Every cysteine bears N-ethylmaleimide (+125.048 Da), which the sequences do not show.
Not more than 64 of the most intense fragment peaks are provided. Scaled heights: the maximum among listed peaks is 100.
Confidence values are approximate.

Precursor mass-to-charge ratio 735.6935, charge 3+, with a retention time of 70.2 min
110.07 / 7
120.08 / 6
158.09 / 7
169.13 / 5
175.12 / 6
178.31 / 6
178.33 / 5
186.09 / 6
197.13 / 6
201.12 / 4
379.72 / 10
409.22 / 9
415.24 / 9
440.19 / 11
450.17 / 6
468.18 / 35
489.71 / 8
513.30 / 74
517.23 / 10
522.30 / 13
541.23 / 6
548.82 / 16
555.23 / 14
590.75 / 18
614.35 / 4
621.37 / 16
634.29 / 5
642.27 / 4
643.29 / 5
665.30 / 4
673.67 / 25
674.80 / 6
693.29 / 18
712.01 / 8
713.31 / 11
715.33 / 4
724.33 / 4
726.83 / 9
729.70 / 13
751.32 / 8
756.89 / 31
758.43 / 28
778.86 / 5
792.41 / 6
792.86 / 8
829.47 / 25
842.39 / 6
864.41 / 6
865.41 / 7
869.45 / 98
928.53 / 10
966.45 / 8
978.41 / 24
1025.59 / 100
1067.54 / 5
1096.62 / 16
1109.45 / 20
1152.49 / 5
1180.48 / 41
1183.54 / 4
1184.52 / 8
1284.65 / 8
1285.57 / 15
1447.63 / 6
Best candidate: AN[+0.9840]SGHPGAPMGMAPVAHVLFSR - moderate
Assigned peaks:
y1: 175.12
y3: 409.22
y4: 522.30
y5: 621.37
y6: 758.43
y6++: 379.72
y7: 829.47
y7++: 415.24
y8: 928.53
y9: 1025.59
y9++: 513.30
y10: 1096.62
y10++: 548.82
y14++: 756.89
y15++: 792.41
y17++: 869.45
y20+++: 673.67
y21+++: 712.01
b5: 468.18
b8: 693.29
b11: 978.41
b11++: 489.71
b12: 1109.45
b12++: 555.23
b13: 1180.48
b13++: 590.75
b16: 1447.63
b16++: 724.33
b17++: 792.86
b18++: 842.39
y1-NH3: 158.09
b5-H2O: 450.17
a5: 440.19
a8: 665.30
a13: 1152.49
p-H2O+++: 729.70
internal PV-CO: 169.13
internal PV: 197.13
imm. H: 110.07
imm. F: 120.08

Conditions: Species listed for the study: Yarrowia lipolytica and Rhodotorula toruloides. Sample conditions: strain: IFO0880; material: cells; method: label-free data-dependent acquisition, Orbitrap Fusion Lumos. Enzyme used for proteolysis: trypsin. Precursors were fragmented using HCD.